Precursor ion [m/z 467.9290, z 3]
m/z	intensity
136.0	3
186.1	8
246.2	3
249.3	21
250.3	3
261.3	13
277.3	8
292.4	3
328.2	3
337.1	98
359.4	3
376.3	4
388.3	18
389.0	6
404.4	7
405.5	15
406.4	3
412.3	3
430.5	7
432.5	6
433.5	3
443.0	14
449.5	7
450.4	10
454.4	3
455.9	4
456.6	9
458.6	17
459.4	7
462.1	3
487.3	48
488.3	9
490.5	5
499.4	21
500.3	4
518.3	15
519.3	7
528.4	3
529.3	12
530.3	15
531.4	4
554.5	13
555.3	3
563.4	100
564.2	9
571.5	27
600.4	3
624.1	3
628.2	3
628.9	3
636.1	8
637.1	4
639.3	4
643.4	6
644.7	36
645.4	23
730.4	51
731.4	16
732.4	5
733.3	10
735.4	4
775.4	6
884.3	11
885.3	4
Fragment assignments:
mz,ion
261.3,y2 +NK
487.3,y4 +PE
337.1,y6(2+) +GK
884.3,y8 +PD
443.0,y8(2+)
499.4,y9(2+) +I
563.4,y10(2+) +K
644.7,y11(2+) +Y
277.3,b2 +IY
405.5,b3 +K
518.3,b4 +I
730.4,b6 +PD
458.6,b8(2+) +GK
571.5,b10(2+) +PE
554.5,y10-H2O(2+)
388.3,b3-NH3
249.3,a2
136.0,imm(Y)
406.4,b3 M+1
488.3,y4 M+1
519.3,b4 M+1
731.4,b6 M+1
885.3,y8 M+1
Leading candidate: IYKIPDGKPENK - near certain, 99%
Modified residues: none; Monoisotopic mass: 1400.7664 Da; Precursor error: -0.9 ppm; Bonds covered: 7 of 11; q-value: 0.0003; Species: Bemisia tabaci; Residues whose order the peaks leave open: P5-D6, G7-K8, P9-E10, N11-K12

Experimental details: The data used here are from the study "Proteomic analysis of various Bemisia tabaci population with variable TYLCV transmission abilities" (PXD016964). The analysed material came from Bemisia tabaci. Recorded for this sample: material: whole adult insects; medium: cotton seedlings. The digestion used trypsin. The data come from LTQ Orbitrap Velos. Low-resolution MS/MS; allow 0.5 m/z on fragment masses.